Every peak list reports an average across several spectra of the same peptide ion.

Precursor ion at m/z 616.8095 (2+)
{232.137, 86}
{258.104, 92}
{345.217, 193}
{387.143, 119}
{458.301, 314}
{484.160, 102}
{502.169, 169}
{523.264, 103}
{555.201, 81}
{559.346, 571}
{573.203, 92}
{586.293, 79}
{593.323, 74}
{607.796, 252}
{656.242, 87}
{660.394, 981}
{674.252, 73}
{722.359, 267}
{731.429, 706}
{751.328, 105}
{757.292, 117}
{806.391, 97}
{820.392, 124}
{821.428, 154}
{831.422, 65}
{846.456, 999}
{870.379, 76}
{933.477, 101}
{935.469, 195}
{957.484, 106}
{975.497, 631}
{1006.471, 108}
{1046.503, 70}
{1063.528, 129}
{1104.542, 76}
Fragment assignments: 232.137 y(2) +GR, 345.217 y(3) +L, 458.301 y(4) +I, 559.346 y(5) +T, 660.394 y(6) +T, 731.429 y(7) +A, 846.456 y(8) +D, 975.497 y(9) +E, 1104.542 y(10) +E, 258.104 b(3) +AGE, 387.143 b(4) +E, 502.169 b(5) +D, 573.203 b(6) +A, 674.252 b(7) +T, 957.484 y(9)-H2O, 484.160 b(5)-H2O, 555.201 b(6)-H2O, 656.242 b(7)-H2O, 757.292 b(8)-H2O, 870.379 b(9)-H2O, 607.796 precursor-H2O++
Hits:
1. AGEEDATTILGR (0.99)
Formula: C50H85N15O21
Monoisotopic mass: 1231.6044 Da
Intensity explained: 78%

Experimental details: Sample species: Zea mays. The data were collected using CID fragmentation.